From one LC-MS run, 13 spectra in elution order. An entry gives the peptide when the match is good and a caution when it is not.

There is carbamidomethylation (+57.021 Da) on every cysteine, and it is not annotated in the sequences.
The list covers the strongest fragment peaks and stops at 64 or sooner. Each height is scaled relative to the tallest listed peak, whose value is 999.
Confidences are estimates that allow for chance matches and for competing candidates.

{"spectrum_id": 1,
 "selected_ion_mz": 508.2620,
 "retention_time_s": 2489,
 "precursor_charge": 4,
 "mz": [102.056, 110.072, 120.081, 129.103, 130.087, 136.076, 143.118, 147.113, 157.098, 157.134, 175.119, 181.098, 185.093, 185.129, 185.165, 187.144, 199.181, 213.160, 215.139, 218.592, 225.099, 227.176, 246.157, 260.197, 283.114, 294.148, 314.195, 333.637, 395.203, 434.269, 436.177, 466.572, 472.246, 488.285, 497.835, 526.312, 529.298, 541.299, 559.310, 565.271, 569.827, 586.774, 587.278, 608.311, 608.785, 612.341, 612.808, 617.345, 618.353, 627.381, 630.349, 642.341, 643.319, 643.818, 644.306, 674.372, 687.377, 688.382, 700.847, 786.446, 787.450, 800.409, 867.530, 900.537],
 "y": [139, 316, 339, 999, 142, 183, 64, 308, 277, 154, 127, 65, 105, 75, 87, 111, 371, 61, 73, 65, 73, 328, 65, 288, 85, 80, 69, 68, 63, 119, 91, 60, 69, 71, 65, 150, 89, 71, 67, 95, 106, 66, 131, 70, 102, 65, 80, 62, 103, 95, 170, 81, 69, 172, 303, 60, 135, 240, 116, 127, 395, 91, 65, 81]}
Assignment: SKLETAIASHQQAM[+15.9949]EELK
Certainty: 90%
Cleavages seen: 7 of 17
Measured neutral mass: 2029.019 Da
Labelled peaks:
129.103 → y(1)-18
110.072 → imm(H)
147.113 → y(1)
644.306 → y(11)^2
260.197 → y(2)
630.349 → b(6)
130.087 → y(1)-17
102.056 → imm(E)
700.847 → y(12)^2
608.785 → y(10)^2
565.271 → y(9)^2
541.299 → b(5)-18
559.310 → b(5)
612.341 → b(6)-18

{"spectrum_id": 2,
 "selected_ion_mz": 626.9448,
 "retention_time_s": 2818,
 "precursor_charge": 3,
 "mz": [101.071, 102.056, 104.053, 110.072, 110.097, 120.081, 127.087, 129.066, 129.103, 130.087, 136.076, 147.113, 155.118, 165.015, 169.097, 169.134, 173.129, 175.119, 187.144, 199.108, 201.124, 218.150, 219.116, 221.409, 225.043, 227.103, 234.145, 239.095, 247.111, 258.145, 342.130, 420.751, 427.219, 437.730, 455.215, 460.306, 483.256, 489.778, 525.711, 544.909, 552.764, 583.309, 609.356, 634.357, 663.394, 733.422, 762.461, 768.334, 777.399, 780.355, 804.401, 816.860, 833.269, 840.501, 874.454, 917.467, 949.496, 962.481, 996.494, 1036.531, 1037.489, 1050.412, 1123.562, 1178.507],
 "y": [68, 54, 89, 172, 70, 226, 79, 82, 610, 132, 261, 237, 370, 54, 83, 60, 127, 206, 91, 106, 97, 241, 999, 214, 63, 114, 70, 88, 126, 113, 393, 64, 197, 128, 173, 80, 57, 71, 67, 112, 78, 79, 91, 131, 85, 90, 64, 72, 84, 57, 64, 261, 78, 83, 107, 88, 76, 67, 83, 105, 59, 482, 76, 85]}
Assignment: M[+15.9949]VPEDIKPCCNWDAK
Certainty: 90%
Cleavages seen: 6 of 14
Measured neutral mass: 1877.813 Da
Labelled peaks:
219.116 → a(2)
129.103 → y(1)-18
1050.412 → y(8)
342.130 → int(PED)
816.860 → y(13)^2
218.150 → y(2)
147.113 → y(1)
455.215 → int(PEDI)
130.087 → y(1)-17
247.111 → b(2)
544.909 → y(13)^3
201.124 → y(2)-17
104.053 → imm(M)
1178.507 → y(9)
583.309 → int(PEDIK)
833.269 → int(PCCNWD)
768.334 → y(12)^2
525.711 → y(8)^2
102.056 → imm(E)

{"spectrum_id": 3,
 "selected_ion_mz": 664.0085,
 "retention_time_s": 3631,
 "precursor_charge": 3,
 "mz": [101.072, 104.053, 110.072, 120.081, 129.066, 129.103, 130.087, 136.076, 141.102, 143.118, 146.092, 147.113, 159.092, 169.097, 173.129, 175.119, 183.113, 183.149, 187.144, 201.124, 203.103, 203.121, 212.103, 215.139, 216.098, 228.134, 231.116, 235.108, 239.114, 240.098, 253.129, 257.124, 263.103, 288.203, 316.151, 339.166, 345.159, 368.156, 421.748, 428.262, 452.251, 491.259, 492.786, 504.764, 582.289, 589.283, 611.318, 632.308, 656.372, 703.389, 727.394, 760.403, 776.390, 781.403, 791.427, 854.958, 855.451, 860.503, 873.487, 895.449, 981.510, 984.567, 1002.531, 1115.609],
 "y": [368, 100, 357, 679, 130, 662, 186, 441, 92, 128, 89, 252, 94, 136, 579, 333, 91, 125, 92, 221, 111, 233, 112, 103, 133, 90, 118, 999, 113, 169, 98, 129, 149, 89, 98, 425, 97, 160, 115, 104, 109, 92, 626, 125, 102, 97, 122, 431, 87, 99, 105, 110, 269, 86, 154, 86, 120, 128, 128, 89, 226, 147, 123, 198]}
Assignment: DFQQQQVLELKPMEQK isolated at M+1
Certainty: 90%
Cleavages seen: 7 of 15
Measured neutral mass: 1989.004 Da (M+1 peak)
Labelled peaks:
235.108 → a(2)
120.081 → imm(F)
129.103 → y(1)-18
632.308 → y(5)
101.072 → imm(Q)
147.113 → y(1)
1115.609 → y(9)
130.087 → y(1)-17
791.427 → y(13)-17^2
263.103 → b(2)
873.487 → y(7)
1002.531 → y(8)
855.451 → y(14)-17^2
760.403 → y(6)
727.394 → y(12)-17^2
104.053 → imm(M)
854.958 → y(14)-18^2

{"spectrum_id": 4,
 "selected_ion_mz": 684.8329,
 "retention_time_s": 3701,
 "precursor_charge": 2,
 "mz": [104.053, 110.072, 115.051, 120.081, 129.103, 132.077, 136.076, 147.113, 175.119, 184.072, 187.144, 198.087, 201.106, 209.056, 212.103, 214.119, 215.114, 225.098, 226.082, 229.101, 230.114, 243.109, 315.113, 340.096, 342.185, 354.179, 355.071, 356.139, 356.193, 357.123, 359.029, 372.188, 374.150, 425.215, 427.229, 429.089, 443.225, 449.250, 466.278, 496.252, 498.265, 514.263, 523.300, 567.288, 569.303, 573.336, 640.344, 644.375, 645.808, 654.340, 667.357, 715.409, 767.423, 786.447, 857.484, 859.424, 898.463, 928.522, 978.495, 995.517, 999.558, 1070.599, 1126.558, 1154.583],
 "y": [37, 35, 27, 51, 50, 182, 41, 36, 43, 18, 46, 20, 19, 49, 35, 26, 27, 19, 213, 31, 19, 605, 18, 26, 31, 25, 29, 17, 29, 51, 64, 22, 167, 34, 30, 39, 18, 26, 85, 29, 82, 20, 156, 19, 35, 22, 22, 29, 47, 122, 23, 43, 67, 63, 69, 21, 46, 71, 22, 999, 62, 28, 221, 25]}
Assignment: NQMPMLMGPPPR
Certainty: 99%
Cleavages seen: 8 of 11
Measured neutral mass: 1367.651 Da
Labelled peaks:
995.517 → y(9)
243.109 → b(2)
1126.558 → y(10)
226.082 → b(2)-17
374.150 → b(3)
523.300 → y(5)
654.340 → y(6)
466.278 → y(4)
498.265 → y(9)^2
767.423 → y(7)
357.123 → b(3)-17
898.463 → y(8)
175.119 → y(1)
104.053 → imm(M)
229.101 → int(MP)
342.185 → int(PML)
215.114 → a(2)
449.250 → y(4)-17
978.495 → y(9)-17
201.106 → int(MP-28)
225.098 → b(2)-18
356.139 → b(3)-18

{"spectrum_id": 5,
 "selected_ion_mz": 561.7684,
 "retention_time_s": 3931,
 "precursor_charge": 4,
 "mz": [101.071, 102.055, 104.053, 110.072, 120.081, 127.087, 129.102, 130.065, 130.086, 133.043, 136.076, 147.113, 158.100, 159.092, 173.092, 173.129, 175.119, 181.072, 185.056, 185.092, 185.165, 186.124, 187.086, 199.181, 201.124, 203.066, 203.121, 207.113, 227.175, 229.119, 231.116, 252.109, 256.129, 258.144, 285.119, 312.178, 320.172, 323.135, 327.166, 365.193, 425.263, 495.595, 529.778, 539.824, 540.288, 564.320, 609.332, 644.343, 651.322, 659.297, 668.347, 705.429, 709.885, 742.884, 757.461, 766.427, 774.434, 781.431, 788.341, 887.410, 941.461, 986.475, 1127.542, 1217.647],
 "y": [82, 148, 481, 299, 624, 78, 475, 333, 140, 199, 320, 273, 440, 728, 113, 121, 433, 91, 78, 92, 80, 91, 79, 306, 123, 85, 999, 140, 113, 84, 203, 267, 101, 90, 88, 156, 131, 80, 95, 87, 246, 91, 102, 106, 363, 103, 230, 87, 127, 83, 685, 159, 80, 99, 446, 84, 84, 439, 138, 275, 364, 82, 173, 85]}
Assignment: MVDDGSGKVEVWCIQDLHR
Certainty: 99%
Cleavages seen: 9 of 18
Measured neutral mass: 2243.044 Da
Labelled peaks:
203.121 → a(2)
159.092 → imm(W)
668.347 → y(5)
104.053 → imm(M)
781.431 → y(6)
175.119 → y(1)
941.461 → y(7)
540.288 → y(4)
110.072 → imm(H)
425.263 → y(3)
231.116 → b(2)
133.043 → imm(C(cam))
1127.542 → y(8)
312.178 → y(2)
102.055 → imm(E)
651.322 → y(5)-17
201.124 → int(VE-28)
186.124 → int(GK)
229.119 → int(VE)
101.071 → imm(Q)

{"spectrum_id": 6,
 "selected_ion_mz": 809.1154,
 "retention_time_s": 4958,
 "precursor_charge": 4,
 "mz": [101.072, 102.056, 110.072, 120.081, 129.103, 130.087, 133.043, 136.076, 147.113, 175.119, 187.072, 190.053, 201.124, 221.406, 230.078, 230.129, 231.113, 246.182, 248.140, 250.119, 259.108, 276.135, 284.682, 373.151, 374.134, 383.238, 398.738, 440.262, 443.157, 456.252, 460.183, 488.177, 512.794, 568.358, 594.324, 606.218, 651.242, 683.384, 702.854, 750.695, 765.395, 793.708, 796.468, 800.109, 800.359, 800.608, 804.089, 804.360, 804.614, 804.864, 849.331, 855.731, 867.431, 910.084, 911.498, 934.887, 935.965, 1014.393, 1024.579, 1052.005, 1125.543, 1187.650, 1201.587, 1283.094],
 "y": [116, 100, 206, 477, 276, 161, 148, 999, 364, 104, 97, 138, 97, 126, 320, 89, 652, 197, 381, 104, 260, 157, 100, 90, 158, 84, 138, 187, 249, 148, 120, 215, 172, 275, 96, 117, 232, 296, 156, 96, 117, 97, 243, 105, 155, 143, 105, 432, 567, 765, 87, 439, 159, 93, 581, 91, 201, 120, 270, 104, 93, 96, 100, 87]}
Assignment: QFDNYGEEFTMHDTIGCYLDIDKGHVK isolated at M+1
Certainty: 90%
Cleavages seen: 19 of 26
Measured neutral mass: 3232.432 Da (M+1 peak)
Labelled peaks:
136.076 → imm(Y)
804.864 → prec-17^4 13C
911.498 → y(8)
804.614 → prec-17^4
120.081 → imm(F)
855.731 → y(22)^3
804.360 → prec-18^4
248.140 → a(2)
147.113 → y(1)
230.078 → int(DN)
683.384 → y(6)
129.103 → y(1)-18
568.358 → y(5)
1024.579 → y(9)
259.108 → b(2)-17
796.468 → y(7)
651.242 → b(5)-17
488.177 → b(4)-17
110.072 → imm(H)
935.965 → y(16)^2
246.182 → y(2)
440.262 → y(4)
512.794 → y(9)^2
130.087 → y(1)-17
867.431 → y(15)^2
374.134 → b(3)-17
276.135 → b(2)
702.854 → y(12)^2
133.043 → imm(C(cam))
456.252 → y(8)^2
398.738 → y(7)^2
1014.393 → b(17)-18^2
101.072 → a(1)
1052.005 → y(18)^2
102.056 → imm(E)
284.682 → y(5)^2
793.708 → y(20)^3
187.072 → int(GE)
1187.650 → y(10)
750.695 → y(19)^3
594.324 → y(10)^2
910.084 → y(23)^3
1125.543 → y(19)^2
373.151 → b(3)-18
849.331 → b(14)-18^2
1283.094 → y(22)^2
383.238 → y(3)

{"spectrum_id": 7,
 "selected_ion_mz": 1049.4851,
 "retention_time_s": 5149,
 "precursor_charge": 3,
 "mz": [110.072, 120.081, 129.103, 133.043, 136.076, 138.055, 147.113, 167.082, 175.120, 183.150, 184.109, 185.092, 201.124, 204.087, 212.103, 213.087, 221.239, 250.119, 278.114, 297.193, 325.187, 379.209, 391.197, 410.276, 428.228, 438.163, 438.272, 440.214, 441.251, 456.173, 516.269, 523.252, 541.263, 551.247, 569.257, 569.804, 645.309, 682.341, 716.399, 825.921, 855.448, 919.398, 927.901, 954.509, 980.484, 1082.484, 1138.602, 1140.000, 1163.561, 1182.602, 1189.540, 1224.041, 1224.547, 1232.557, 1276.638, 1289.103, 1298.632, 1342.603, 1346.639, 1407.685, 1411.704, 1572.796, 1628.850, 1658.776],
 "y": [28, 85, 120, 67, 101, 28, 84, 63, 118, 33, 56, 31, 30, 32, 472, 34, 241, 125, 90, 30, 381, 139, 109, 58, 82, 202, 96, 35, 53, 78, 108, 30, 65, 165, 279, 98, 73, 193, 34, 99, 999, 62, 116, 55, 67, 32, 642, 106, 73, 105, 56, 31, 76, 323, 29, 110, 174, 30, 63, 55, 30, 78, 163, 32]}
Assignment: EDPNLISVNNFEDCSLCPSVPIEHGFR isolated at M+1
Certainty: 90%
Cleavages seen: 14 of 26
Measured neutral mass: 3145.433 Da (M+1 peak)
Labelled peaks:
855.448 → y(7)
1138.602 → y(10)
212.103 → int(PN)
325.187 → int(PNL)
1232.557 → y(21)^2
569.257 → b(5)
438.163 → b(4)-18
682.341 → b(6)
1298.632 → y(11)
551.247 → b(5)-18
379.209 → y(3)
175.120 → y(1)
1289.103 → y(22)^2
516.269 → y(4)
569.804 → y(10)^2
438.272 → int(PNLI)
120.081 → imm(F)
428.228 → y(7)^2
456.173 → b(4)
1224.547 → y(21)-17^2 13C
645.309 → y(5)
133.043 → imm(C(cam))
541.263 → a(5)
167.082 → int(PS-18)
184.109 → int(PN-28)
954.509 → y(8)
440.214 → int(DPNL)
213.087 → int(DP)
1082.484 → y(18)^2
1658.776 → y(14)
185.092 → int(PS)
1224.041 → y(21)-17^2
201.124 → int(IS)
1411.704 → y(12)
110.072 → imm(H)

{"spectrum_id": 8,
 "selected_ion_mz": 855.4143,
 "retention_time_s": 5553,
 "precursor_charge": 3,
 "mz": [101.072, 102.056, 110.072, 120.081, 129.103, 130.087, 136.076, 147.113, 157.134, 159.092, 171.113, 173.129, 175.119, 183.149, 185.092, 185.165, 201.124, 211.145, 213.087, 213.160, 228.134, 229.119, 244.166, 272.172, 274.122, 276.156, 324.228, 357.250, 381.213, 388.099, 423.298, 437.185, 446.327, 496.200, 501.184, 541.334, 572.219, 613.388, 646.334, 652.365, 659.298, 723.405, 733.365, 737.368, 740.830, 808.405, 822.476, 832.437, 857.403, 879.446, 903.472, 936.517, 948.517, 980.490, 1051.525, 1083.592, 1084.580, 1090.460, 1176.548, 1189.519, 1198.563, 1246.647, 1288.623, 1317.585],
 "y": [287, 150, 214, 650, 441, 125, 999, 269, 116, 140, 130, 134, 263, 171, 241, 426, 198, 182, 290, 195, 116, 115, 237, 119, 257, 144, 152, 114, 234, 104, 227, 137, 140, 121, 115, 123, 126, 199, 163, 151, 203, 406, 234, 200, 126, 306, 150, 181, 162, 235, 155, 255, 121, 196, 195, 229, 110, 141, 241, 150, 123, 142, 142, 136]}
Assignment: DPYSNYGHGVVQYFNVASAIYAK isolated at M+1
Certainty: 90%
Cleavages seen: 12 of 22
Measured neutral mass: 2563.221 Da (M+1 peak)
Labelled peaks:
136.076 → imm(Y)
120.081 → imm(F)
129.103 → y(1)-18
723.405 → y(7)
213.087 → b(2)
101.072 → imm(Q)
147.113 → y(1)
936.517 → y(9)
185.092 → a(2)
381.213 → y(3)
1083.592 → y(10)
110.072 → imm(H)
659.298 → b(12)^2
201.124 → y(2)-17
903.472 → y(17)-18^2
652.365 → y(6)
1189.519 → b(11)
822.476 → y(8)
1246.647 → y(11)
1090.460 → b(10)
1317.585 → b(12)
171.113 → int(VA)
740.830 → b(13)^2
130.087 → y(1)-17
496.200 → b(9)^2
228.134 → int(VQ)

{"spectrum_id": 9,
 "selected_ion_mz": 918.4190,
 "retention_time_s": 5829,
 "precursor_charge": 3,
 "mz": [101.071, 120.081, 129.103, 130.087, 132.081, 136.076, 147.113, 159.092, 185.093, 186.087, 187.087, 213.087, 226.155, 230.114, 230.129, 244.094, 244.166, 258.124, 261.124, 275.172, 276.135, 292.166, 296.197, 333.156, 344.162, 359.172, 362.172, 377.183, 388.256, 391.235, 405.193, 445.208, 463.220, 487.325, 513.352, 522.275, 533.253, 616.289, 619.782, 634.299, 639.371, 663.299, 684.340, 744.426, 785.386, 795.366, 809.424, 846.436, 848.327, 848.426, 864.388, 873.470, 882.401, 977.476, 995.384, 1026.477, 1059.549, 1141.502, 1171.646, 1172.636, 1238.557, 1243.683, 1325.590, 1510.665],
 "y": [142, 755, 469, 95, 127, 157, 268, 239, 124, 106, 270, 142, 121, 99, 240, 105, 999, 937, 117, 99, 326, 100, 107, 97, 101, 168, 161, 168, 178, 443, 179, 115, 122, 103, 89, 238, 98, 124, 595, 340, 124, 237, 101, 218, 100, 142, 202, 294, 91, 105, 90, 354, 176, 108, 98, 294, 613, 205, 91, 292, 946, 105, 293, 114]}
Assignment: AWFQTPYTTFGQSPDGCSTVMFPK
Certainty: 99%
Cleavages seen: 14 of 23
Measured neutral mass: 2752.235 Da
Labelled peaks:
244.166 → y(2)
1238.557 → y(11)
258.124 → b(2)
120.081 → imm(F)
619.782 → y(11)^2
129.103 → y(1)-18
391.235 → y(3)
634.299 → b(5)
276.135 → int(FQ)
1026.477 → y(9)
1325.590 → y(12)
147.113 → y(1)
230.129 → a(2)
159.092 → imm(W)
522.275 → y(4)
663.299 → y(12)^2
1141.502 → y(10)
809.424 → y(7)
405.193 → b(3)
377.183 → int(FQT)
359.172 → int(FQT-18)
362.172 → int(TPY)
136.076 → imm(Y)
101.071 → imm(Q)
213.087 → int(PD)
616.289 → b(5)-18
185.093 → int(SP)
463.220 → int(TPYT)
226.155 → y(2)-18
261.124 → int(PY)
1510.665 → y(14)
186.087 → int(GQ)
344.162 → int(TPY-18)
230.114 → int(QT)
533.253 → b(4)
333.156 → int(FGQ)
130.087 → y(1)-17

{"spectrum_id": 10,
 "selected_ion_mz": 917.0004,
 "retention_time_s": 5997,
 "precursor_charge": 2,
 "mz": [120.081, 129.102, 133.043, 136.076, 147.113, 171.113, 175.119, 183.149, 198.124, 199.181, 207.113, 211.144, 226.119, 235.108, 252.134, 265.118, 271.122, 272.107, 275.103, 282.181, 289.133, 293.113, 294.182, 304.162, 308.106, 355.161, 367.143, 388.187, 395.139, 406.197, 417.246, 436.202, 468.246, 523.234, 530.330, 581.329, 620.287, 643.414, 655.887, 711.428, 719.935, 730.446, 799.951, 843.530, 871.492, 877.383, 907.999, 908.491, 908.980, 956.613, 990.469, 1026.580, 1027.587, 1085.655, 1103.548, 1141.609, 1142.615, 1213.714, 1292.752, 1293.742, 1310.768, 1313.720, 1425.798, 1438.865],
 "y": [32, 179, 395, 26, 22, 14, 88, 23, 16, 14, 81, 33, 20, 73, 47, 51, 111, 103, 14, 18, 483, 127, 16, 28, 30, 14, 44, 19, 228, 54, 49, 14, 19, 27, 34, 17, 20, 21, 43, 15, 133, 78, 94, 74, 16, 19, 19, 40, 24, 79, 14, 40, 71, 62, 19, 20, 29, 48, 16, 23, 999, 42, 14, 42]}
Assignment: SFCKPQELLSLIIER
Certainty: 70%
Runners-up: SFCKPQELLSLLIER, probability 25%
Measured neutral mass: 1831.986 Da
Labelled peaks for the leading candidate:
1310.768 → y(11)
289.133 → int(CK)
133.043 → imm(C(cam))
395.139 → b(3)
719.935 → y(12)^2
799.951 → y(13)^2
175.119 → y(1)
207.113 → a(2)
956.613 → y(8)
730.446 → y(6)
843.530 → y(7)
235.108 → b(2)
1085.655 → y(9)
417.246 → y(3)
1213.714 → y(10)
367.143 → a(3)
655.887 → y(11)^2
1438.865 → y(12)
908.491 → prec-17^2
530.330 → y(4)
120.081 → imm(F)
308.106 → int(FC)
304.162 → y(2)
523.234 → b(4)
1293.742 → y(11)-17
643.414 → y(5)
620.287 → b(5)
226.119 → int(PQ)
877.383 → b(7)
907.999 → prec-18^2
468.246 → int(PQEL)
1103.548 → b(9)
581.329 → int(PQELL)
198.124 → int(PQ-28)
1292.752 → y(11)-18
711.428 → y(12)-17^2
990.469 → b(8)
355.161 → int(PQE)
436.202 → int(FCK)

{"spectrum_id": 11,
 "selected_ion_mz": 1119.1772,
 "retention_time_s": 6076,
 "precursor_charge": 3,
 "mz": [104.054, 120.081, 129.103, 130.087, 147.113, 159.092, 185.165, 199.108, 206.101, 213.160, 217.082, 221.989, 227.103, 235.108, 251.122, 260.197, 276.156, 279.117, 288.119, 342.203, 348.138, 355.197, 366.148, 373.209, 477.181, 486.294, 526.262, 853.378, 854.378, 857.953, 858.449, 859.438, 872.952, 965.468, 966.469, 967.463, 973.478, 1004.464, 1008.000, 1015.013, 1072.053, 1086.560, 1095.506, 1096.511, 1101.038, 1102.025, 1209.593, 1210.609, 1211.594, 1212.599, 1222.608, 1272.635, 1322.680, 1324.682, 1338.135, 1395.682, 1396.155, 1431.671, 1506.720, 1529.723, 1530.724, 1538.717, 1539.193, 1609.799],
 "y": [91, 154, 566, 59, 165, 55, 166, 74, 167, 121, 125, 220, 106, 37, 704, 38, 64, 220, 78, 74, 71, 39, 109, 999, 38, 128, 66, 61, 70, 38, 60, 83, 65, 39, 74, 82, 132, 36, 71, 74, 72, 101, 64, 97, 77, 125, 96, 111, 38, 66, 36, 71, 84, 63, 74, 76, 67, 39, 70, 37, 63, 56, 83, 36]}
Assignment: MFSEADACELWIDEKEQWLNNMQIPEK isolated at M+1
Certainty: 90%
Cleavages seen: 12 of 26
Measured neutral mass: 3354.510 Da (M+1 peak)
Labelled peaks:
373.209 → y(3)
251.122 → a(2)
129.103 → y(1)-18
279.117 → b(2)
147.113 → y(1)
120.081 → imm(F)
973.478 → y(8)
486.294 → y(4)
217.082 → int(SE)
366.148 → b(3)
227.103 → int(PE)
1086.560 → y(9)
104.054 → imm(M)
859.438 → y(7)
288.119 → int(SEA)
1101.038 → y(17)^2
199.108 → int(PE-28)
1008.000 → y(16)^2
348.138 → b(3)-18
1272.635 → y(10)
276.156 → y(2)
130.087 → y(1)-17
1538.717 → y(25)^2
159.092 → imm(W)
355.197 → y(3)-18
477.181 → b(4)-18
235.108 → int(FS)

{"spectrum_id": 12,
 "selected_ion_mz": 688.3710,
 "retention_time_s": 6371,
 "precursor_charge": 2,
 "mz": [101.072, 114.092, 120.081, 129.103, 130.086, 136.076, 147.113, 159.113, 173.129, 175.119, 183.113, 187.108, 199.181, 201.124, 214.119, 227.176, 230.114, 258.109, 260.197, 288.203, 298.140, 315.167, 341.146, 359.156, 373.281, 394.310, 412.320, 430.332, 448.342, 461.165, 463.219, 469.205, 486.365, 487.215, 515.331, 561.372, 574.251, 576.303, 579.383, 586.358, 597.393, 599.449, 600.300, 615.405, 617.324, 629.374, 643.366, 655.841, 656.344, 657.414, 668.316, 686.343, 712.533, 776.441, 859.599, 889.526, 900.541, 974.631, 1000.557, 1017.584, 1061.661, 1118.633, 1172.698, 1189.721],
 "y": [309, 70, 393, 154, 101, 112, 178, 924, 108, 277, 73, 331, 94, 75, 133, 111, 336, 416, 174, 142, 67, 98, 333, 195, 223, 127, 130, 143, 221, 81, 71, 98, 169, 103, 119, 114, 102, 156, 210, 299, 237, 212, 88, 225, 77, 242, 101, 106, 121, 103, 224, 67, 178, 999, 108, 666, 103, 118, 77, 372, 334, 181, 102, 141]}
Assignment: [+43.0058]-DVTQIFNNILR
Certainty: 99%
Cleavages seen: 8 of 10
Measured neutral mass: 1374.727 Da
Labelled peaks:
776.441 → y(6)
889.526 → y(7)
258.109 → b(2)
120.081 → imm(F)
1017.584 → y(8)
230.114 → a(2)
341.146 → b(3)-18
101.072 → imm(Q)
175.119 → y(1)
629.374 → y(5)
359.156 → b(3)
1118.633 → y(9)
288.203 → y(2)
515.331 → y(4)
487.215 → b(4)
469.205 → b(4)-18
600.300 → b(5)
1000.557 → y(8)-17
Probably mixed in: SVQSDFLLIILK/2 at m/z 688.41, with y(1) 147.113, b(2) 187.108, y(2) 260.197, b(3) 315.167, y(3) 373.281, y(4) 486.365, y(5) 599.449, y(6) 712.533, y(7) 859.599, y(8) 974.631, y(9) 1061.661, y(10) 1189.721

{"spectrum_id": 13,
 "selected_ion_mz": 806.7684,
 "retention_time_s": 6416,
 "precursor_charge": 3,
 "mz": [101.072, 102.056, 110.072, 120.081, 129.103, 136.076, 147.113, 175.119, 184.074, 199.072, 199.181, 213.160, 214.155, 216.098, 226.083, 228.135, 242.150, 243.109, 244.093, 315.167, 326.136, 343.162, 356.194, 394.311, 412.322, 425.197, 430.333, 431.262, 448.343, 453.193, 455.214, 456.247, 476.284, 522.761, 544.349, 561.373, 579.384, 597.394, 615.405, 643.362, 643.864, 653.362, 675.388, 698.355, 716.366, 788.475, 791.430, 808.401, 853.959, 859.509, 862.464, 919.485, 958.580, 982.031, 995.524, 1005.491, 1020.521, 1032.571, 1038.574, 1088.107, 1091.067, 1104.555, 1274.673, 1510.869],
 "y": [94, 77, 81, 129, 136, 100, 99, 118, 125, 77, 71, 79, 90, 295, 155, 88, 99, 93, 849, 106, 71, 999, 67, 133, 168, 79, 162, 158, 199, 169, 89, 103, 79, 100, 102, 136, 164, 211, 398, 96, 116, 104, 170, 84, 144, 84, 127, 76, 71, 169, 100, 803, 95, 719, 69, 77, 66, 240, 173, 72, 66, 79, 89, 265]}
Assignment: NEVIPMSHPGAVDIVAIMIGNLK
Certainty: 99%
Cleavages seen: 12 of 22
Measured neutral mass: 2417.283 Da
Labelled peaks:
343.162 → b(3)
244.093 → b(2)
982.031 → y(19)^2
216.098 → a(2)
1510.869 → y(15)
1038.574 → y(20)^2
675.388 → y(6)
453.193 → int(PMSH)
859.509 → y(8)
431.262 → y(4)
226.083 → b(2)-18
129.103 → y(1)-18
315.167 → a(3)
456.247 → b(4)
544.349 → y(5)
147.113 → y(1)
958.580 → y(9)
228.135 → int(NL)
788.475 → y(7)
110.072 → imm(H)
213.160 → int(VI)
102.056 → imm(E)
1005.491 → b(9)
1088.107 → y(21)^2
326.136 → b(3)-17

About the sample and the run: The sample analysed here came from Homo sapiens. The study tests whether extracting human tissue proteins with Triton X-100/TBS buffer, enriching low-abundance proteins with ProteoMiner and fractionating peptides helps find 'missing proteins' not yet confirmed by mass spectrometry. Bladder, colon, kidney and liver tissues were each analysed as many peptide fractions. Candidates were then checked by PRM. Sample details: material: bladder tissue; method: LC-MS/MS, Q Exactive HF. The peptides result from digestion with trypsin. The experiment used HCD for fragmentation.